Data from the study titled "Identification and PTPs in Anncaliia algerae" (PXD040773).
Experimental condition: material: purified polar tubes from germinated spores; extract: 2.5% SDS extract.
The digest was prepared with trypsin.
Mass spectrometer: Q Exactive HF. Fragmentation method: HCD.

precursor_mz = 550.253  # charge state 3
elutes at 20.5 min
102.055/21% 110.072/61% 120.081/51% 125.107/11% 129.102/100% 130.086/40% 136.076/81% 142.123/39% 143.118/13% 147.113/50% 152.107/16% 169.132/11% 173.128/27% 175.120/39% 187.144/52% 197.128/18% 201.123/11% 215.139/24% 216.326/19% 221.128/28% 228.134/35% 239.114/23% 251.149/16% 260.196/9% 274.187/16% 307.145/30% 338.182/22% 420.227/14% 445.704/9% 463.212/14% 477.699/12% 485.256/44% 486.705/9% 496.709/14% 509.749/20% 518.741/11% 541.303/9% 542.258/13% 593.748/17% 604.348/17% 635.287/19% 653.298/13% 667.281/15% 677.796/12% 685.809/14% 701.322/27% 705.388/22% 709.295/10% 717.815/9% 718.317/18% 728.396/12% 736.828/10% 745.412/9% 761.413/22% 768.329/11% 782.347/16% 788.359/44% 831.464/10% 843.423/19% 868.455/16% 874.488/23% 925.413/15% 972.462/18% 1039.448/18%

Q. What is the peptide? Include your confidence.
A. LTTFM(ox)NHSTDFYR
Estimated confidence: confident
Competing matches: none

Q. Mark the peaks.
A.
175.120 y1
338.182 y2
485.256 y3
701.322 y5
788.359 y6
925.413 y7
463.212 y7^2+
1039.448 y8
593.748 y9^2+
667.281 y10^2+
717.815 y11^2+
768.329 y12^2+
215.139 b2
635.287 y10-CH4SO^2+
685.809 y11-CH4SO^2+
709.295 y11-NH3^2+
197.128 b2-H2O
187.144 a2
110.072 Imm-H
120.081 Imm-F
136.076 Imm-Y